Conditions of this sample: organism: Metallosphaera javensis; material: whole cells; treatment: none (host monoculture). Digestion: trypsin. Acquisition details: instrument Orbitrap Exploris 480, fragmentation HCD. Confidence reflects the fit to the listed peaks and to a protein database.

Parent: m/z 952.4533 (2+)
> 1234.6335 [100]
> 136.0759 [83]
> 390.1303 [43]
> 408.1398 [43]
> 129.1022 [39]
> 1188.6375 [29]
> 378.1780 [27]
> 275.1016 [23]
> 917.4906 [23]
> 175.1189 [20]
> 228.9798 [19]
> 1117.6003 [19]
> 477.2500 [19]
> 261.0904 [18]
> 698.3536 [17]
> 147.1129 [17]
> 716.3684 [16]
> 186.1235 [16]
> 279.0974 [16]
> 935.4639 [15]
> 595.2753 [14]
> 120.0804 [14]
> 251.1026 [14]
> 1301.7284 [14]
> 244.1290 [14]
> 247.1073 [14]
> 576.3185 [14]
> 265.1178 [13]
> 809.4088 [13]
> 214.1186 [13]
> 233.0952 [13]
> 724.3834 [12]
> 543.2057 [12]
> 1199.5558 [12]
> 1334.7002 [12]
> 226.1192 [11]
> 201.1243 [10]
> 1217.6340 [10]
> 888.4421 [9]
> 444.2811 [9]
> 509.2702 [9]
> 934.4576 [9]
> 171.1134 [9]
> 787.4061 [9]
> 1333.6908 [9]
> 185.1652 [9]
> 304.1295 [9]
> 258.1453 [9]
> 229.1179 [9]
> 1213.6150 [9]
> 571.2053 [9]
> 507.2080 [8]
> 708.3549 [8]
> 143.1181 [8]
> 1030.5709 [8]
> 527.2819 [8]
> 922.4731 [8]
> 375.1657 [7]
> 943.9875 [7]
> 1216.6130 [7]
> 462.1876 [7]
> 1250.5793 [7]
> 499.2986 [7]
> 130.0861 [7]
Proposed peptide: EYDYVPTNLTITESMK
Chance of being right: 99%
PTMs: none | Molecular formula: C84H130N18O30S | Theoretical neutral mass: 1902.8921 Da | Mass error: -0.0 ppm | Matched intensity: 44% | Backbone bonds with an ion: 7 of 15 | Precursor neutral mass: 1902.892 Da | Order taken from the database: E1-D3, P6-L9, T12-M15
Fragment ions:
> 1234.6335 [100] y11
> 136.0759 [83] imm Y
> 390.1303 [43] b3-H2O
> 408.1398 [43] b3
> 129.1022 [39] y1-H2O
> 1188.6375 [29] ?
> 378.1780 [27] ?
> 275.1016 [23] b2-H2O
> 917.4906 [23] ?
> 175.1189 [20] ?
> 228.9798 [19] ?
> 1117.6003 [19] ?
> 477.2500 [19] ?
> 261.0904 [18] ?
> 698.3536 [17] ?
> 147.1129 [17] y1
> 716.3684 [16] ?
> 186.1235 [16] ?
> 279.0974 [16] ?
> 935.4639 [15] ?
> 595.2753 [14] y5
> 120.0804 [14] ?
> 251.1026 [14] ?
> 1301.7284 [14] ?
> 244.1290 [14] ?
> 247.1073 [14] ?
> 576.3185 [14] ?
> 265.1178 [13] a2
> 809.4088 [13] y7
> 214.1186 [13] ?
> 233.0952 [13] ?
> 724.3834 [12] ?
> 543.2057 [12] a4
> 1199.5558 [12] ?
> 1334.7002 [12] y12 M+1
> 226.1192 [11] ?
> 201.1243 [10] ?
> 1217.6340 [10] ?
> 888.4421 [9] ?
> 444.2811 [9] ?
> 509.2702 [9] ?
> 934.4576 [9] ?
> 171.1134 [9] ?
> 787.4061 [9] ?
> 1333.6908 [9] y12
> 185.1652 [9] ?
> 304.1295 [9] ?
> 258.1453 [9] ?
> 229.1179 [9] ?
> 1213.6150 [9] ?
> 571.2053 [9] b4
> 507.2080 [8] ?
> 708.3549 [8] y6
> 143.1181 [8] ?
> 1030.5709 [8] ?
> 527.2819 [8] PTNLT internal
> 922.4731 [8] ?
> 375.1657 [7] ?
> 943.9875 [7] ?
> 1216.6130 [7] y11-H2O
> 462.1876 [7] ?
> 1250.5793 [7] ?
> 499.2986 [7] ?
> 130.0861 [7] y1-NH3